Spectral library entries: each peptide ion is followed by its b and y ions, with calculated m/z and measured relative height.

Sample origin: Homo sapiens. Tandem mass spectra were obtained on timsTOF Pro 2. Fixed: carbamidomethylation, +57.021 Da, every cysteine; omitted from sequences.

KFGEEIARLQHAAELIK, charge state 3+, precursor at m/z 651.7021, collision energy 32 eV
296.14 : 40 [b5²⁺] / 352.68 : 43 [b6²⁺] / 462.23 : 35 [b4] / 522.80 : 51 [b9²⁺] / 573.36 : 33 [y5] / 591.28 : 36 [b5] / 655.35 : 23 [b11²⁺] / 681.91 : 100 [y12²⁺] /
690.87 : 62 [b12²⁺] / 704.36 : 42 [b6] / 746.44 : 51 [y13²⁺] / 790.91 : 68 [b14²⁺] / 839.47 : 65 [y15²⁺] / 847.45 : 44 [b15²⁺] / 904.00 : 32 [b16²⁺] / 913.00 : 59 [y16²⁺] /
931.50 : 53 [b8] / 1022.60 : 25 [y9] / 1044.58 : 24 [b9]

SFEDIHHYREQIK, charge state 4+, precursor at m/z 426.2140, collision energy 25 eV
365.16 : 72 [b6²⁺] / 388.26 : 95 [y3] / 555.79 : 94 [y8²⁺] / 612.34 : 63 [y9²⁺] / 669.85 : 63 [y10²⁺] / 673.40 : 65 [y5] / 734.37 : 100 [y11²⁺] / 836.46 : 56 [y6] /
973.52 : 44 [y7]

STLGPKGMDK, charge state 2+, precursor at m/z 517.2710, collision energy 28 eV
262.14 : 75 [y2] / 359.19 : 86 [b4] / 450.20 : 71 [y4] / 578.30 : 32 [y5] / 584.34 : 63 [b6] / 641.36 : 36 [b7] / 675.35 : 50 [y6] / 732.37 : 100 [y7] /
772.40 : 73 [b8] / 845.45 : 98 [y8] / 887.43 : 56 [b9]

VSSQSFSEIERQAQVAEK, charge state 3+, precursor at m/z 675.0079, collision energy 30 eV
402.20 : 79 [b4] / 446.26 : 33 [y4] / 574.32 : 14 [y5] / 586.33 : 41 [y10²⁺] / 636.30 : 67 [b6] / 645.36 : 25 [y6] / 694.36 : 29 [y12²⁺] / 723.33 : 14 [b7] /
767.90 : 82 [y13²⁺] / 773.42 : 22 [y7] / 811.41 : 73 [y14²⁺] / 875.44 : 43 [y15²⁺] / 918.96 : 100 [y16²⁺] / 929.52 : 27 [y8] / 938.96 : 19 [b17²⁺] / 962.47 : 66 [y17²⁺] /
965.46 : 27 [b9] / 1058.56 : 21 [y9]

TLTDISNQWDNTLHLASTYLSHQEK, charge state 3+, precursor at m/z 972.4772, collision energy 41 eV
215.14 : 44 [b2] / 404.21 : 50 [y3] / 431.21 : 62 [b4] / 541.27 : 15 [y4] / 544.30 : 28 [b5] / 628.30 : 58 [y5] / 707.36 : 44 [y12²⁺] / 763.90 : 42 [y13²⁺] /
814.43 : 40 [y14²⁺] / 820.39 : 30 [b14²⁺] / 873.43 : 45 [b8] / 1022.00 : 50 [y17²⁺] / 1086.03 : 100 [y18²⁺] / 1163.57 : 43 [y10] / 1186.57 : 62 [y20²⁺] / 1188.08 : 42 [b21²⁺] /
1243.11 : 59 [y21²⁺] / 1288.58 : 15 [b11] / 1351.15 : 24 [y23²⁺]

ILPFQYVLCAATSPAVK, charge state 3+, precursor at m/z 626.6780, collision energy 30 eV
317.22 : 55 [y3] / 414.27 : 84 [y4] / 452.73 : 47 [y9²⁺] / 501.30 : 39 [y5] / 509.27 : 49 [y10²⁺] / 599.36 : 41 [b5] / 602.35 : 57 [y6] / 673.39 : 100 [y7] /
744.43 : 79 [y8] / 762.42 : 42 [b6] / 826.43 : 54 [y15²⁺] / 861.49 : 53 [b7] / 882.97 : 53 [y16²⁺] / 904.46 : 30 [y9] / 974.57 : 48 [b8] / 1017.54 : 26 [y10] /
1116.61 : 29 [y11] / 1134.60 : 4 [b9] / 1407.73 : 31 [y13]

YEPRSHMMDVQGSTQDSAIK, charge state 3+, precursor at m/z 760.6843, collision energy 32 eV
516.72 : 98 [b8²⁺] / 533.29 : 43 [y5] / 574.24 : 100 [b9²⁺] / 623.77 : 44 [b10²⁺] / 633.30 : 46 [b5] / 687.80 : 81 [b11²⁺] / 755.85 : 69 [y14²⁺] / 759.83 : 47 [b13²⁺] /
762.40 : 51 [y7] / 770.36 : 40 [b6] / 849.43 : 54 [y8] / 906.45 : 53 [y9] / 994.47 : 16 [y18²⁺] / 1032.44 : 49 [b8] / 1034.51 : 46 [y10] / 1067.47 : 63 [b19²⁺] /
1248.61 : 76 [y12]

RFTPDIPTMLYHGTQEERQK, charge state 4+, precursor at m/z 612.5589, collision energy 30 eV
405.22 : 10 [b3] / 409.21 : 9 [y6²⁺] / 431.27 : 15 [y3] / 488.25 : 6 [y8²⁺] / 556.78 : 14 [y9²⁺] / 560.32 : 6 [y4] / 617.30 : 100 [b5] / 638.31 : 10 [y10²⁺] /
694.85 : 8 [y11²⁺] / 730.39 : 33 [b6] / 760.37 : 9 [y12²⁺] / 810.89 : 27 [y13²⁺] / 815.91 : 7 [b14²⁺] / 817.42 : 8 [y6] / 859.42 : 18 [y14²⁺] / 915.96 : 11 [y15²⁺] /
918.46 : 9 [y7] / 928.49 : 5 [b8] / 975.49 : 6 [y8] / 1059.53 : 6 [b9] / 1112.54 : 1 [y9] / 1275.61 : 5 [y10] / 1388.69 : 5 [y11]

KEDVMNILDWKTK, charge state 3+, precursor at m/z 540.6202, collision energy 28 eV
248.16 : 100 [y2] / 376.26 : 82 [y3] / 562.33 : 96 [y4] / 603.28 : 69 [b5] / 677.36 : 90 [y5] / 717.32 : 97 [b6] / 737.37 : 64 [b12²⁺] / 746.38 : 71 [y12²⁺] /
790.45 : 61 [y6] / 830.41 : 31 [b7] / 903.53 : 52 [y7]